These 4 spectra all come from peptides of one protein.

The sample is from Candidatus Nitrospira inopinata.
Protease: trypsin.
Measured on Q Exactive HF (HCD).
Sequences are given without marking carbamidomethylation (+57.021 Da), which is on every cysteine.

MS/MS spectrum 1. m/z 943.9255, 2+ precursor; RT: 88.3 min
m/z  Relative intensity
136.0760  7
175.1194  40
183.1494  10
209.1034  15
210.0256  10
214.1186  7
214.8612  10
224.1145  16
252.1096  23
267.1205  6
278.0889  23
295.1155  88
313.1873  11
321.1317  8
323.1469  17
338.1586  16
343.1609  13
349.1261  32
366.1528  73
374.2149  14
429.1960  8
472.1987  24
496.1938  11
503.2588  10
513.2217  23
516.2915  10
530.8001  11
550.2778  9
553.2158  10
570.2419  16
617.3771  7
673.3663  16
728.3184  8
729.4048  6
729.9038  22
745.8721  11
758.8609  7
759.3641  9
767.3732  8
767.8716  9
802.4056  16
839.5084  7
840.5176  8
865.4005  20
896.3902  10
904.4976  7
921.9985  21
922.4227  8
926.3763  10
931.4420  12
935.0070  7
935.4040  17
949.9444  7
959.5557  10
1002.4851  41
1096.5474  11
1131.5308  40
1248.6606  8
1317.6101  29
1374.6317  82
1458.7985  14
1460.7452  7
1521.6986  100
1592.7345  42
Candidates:
#1 [Carbamyl]-NHAFGWEAEEAVEQAR - strong, 90%
Marked peaks:
175.12: y1
209.10: internal-HA
267.12: a2
278.09: b2-NH3
295.12: b2
338.16: a3
349.13: b3-NH3
366.15: b3
374.21: y3
429.20: internal-EEAV
496.19: b4-NH3
503.26: y4
513.22: b4
553.22: b5-NH3
570.24: b5
673.37: y6
802.41: y7
865.40: y15++
931.44: y8
1002.49: y9
1131.53: y10
1317.61: y11
1374.63: y12
1521.70: y13
1592.73: y14

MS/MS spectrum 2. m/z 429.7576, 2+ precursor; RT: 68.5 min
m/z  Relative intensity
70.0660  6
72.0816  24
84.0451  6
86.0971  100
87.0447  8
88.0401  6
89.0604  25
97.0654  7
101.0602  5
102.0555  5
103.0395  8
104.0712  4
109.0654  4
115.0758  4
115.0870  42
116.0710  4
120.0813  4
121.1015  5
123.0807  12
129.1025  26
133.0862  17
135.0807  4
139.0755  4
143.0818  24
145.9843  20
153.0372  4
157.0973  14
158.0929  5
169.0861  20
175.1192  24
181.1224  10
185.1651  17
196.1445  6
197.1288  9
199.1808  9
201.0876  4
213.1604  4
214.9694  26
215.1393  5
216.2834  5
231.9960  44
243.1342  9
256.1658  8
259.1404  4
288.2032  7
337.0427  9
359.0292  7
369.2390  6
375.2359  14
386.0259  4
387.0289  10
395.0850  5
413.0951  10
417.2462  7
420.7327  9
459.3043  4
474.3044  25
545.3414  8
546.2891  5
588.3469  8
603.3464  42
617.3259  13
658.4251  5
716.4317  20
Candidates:
#1 [Carbamyl]-VIEVVTR - strong, 85%
Marked peaks:
72.08: immonium V
84.05: immonium E-H2O
86.10: immonium L/I
102.06: immonium E
115.09: a1
143.08: b1
158.09: y1-NH3
175.12: y1
215.14: internal-IE-CO
243.13: internal-IE
256.17: b2
259.14: y2-NH3
375.24: y3
474.30: y4
603.35: y5
716.43: y6

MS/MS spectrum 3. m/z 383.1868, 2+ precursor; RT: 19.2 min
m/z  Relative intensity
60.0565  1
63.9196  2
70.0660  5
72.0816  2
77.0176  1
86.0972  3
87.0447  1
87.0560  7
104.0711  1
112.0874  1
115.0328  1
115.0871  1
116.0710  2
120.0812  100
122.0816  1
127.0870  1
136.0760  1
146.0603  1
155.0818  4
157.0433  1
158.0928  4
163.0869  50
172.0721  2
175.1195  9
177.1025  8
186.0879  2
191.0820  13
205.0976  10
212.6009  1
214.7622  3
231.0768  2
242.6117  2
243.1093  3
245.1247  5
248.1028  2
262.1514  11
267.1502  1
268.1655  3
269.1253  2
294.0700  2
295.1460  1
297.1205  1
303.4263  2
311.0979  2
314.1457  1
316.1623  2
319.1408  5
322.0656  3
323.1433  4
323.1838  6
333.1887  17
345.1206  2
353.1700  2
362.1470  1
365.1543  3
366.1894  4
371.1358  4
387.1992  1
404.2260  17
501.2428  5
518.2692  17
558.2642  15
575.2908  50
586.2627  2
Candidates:
#1 [Carbamyl]-FGNAASR - strong, 85%
Marked peaks:
87.06: immonium N
112.09: immonium R-NH3
120.08: immonium F
158.09: y1-NH3
163.09: a1
172.07: internal-GN
175.12: y1
186.09: internal-NA
191.08: b1
243.11: internal-GNA
245.12: y2-NH3
248.10: b2
262.15: y2
314.15: internal-GNAA
316.16: y3-NH3
333.19: y3
345.12: b3-NH3
362.15: b3
387.20: y4-NH3
404.23: y4
501.24: y5-NH3
518.27: y5
558.26: y6-NH3
575.29: y6

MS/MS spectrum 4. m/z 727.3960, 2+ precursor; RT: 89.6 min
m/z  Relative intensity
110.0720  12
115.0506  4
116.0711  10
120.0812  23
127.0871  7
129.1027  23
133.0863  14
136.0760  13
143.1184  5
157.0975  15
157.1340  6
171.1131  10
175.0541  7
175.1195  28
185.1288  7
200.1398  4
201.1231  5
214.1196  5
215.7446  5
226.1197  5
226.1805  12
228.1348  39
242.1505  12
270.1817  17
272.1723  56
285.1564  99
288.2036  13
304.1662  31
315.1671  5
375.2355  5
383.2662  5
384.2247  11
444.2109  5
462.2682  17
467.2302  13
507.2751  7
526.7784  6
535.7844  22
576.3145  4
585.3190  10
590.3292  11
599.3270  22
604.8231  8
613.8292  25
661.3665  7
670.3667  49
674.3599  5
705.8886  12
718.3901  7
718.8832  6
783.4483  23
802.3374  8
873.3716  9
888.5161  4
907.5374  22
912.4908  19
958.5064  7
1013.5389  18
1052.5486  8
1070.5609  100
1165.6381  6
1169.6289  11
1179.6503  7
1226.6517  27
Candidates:
#1 [Carbamyl]-ALGVGTELAHSSIR - strong, 85%
Marked peaks:
110.07: immonium H
115.05: b1
129.10: internal-GV-CO
143.12: internal-LG-CO
157.10: internal-GV
157.13: internal-LA-CO
171.11: internal-LG
175.12: y1
185.13: internal-LA
200.14: a2
201.12: internal-SI
214.12: internal-GVG
228.13: b2
270.18: internal-LGV
285.16: b3
288.20: y2
315.17: internal-GVGT
375.24: y3
384.22: b4
462.27: y4
507.28: y9++
526.78: y10-H2O++
535.78: y10++
576.31: y11-H2O++
585.32: y11++
599.33: y5
604.82: y12-H2O++
613.83: y12++
661.37: y13-H2O++
670.37: y6
718.39: prec-H2O++
718.88: prec-NH3++
783.45: y7
912.49: y8
1013.54: y9
1052.55: y10-H2O
1070.56: y10
1169.63: y11
1226.65: y12

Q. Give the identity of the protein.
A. Cysteine desulfurase IscS (iscS, A0A0S4KQP1).

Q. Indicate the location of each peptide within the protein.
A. FGNAASR (31-37), NHAFGWEAEEAVEQAR (38-53), ALGVGTELAHSSIR (342-355), VIEVVTR (374-380).

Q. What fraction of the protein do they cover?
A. 44 of 405 residues covered (11%).